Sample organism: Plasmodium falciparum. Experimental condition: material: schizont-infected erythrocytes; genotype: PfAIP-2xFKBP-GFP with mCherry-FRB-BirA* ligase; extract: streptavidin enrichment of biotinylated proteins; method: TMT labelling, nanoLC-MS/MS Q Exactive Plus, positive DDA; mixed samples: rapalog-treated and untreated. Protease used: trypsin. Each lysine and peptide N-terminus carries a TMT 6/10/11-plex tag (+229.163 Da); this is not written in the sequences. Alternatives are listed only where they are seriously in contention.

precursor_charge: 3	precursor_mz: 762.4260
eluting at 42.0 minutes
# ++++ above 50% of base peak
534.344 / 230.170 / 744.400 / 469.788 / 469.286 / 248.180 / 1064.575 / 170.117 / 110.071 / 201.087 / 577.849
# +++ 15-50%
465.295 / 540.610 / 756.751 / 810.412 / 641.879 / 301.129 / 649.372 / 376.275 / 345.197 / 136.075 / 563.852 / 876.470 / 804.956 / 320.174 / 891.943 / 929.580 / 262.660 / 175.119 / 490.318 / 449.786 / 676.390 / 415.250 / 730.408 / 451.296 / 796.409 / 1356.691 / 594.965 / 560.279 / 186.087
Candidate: DLKNPQQSVGEN(-17.03)GTK
Assignment confidence: speculative, 35%
Precursor neutral mass: 2284.256 Da
Explained peaks: {"230.170": "whole tag", "345.197": "b1", "376.275": "y1", "465.295": "b4++", "534.344": "y3", "577.849": "b6++", "641.879": "b7++", "676.390": "b8-H2O++", "756.751": "precursor-NH3+++", "876.470": "b12++", "929.580": "b4", "1356.691": "y11"}